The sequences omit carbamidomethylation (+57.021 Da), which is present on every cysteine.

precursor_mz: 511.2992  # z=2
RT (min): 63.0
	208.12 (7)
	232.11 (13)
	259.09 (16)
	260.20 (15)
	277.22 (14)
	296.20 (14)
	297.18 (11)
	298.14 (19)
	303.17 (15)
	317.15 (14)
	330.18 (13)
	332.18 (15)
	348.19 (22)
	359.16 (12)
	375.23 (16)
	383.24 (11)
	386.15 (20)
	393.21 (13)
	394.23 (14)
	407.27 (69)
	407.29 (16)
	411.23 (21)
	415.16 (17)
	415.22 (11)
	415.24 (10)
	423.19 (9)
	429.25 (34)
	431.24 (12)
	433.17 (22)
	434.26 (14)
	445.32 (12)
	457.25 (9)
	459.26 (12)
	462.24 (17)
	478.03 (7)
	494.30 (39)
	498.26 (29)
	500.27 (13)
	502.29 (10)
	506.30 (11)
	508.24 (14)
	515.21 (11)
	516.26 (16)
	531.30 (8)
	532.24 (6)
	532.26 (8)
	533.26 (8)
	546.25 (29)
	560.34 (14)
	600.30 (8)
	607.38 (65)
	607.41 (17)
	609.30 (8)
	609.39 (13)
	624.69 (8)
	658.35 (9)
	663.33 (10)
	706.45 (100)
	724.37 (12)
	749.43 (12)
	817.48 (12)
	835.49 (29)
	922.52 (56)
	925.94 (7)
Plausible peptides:
* VSEVISFLK: 99%
Modified residues: none; Molecular formula: C48H80N10O14; Calculated mass: 1020.5855 Da; Mass error: -1.7 ppm; Source protein: C3/C5 convertase (si:ch1073-280e3.1, A0A8C9ZQZ6); Protein positions: 367-375; Precursor neutral mass: 1020.584 Da; Order not shown by the fragments: L8-K9
Ions assigned:
  706.45 y6
  407.27 y3
  607.38 y5
  922.52 y8
  494.30 y4
  835.49 y7
  348.19 internal-ISF
  298.14 b3-H2O
  260.20 y2
  330.18 internal-ISF-H2O
  817.48 y7-H2O
  415.22 b4
  502.29 prec-H2O(2+)

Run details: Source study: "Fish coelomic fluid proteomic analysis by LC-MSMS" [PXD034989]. Protein digestion was performed with trypsin. Measurements were performed with timsTOF Pro as the instrument.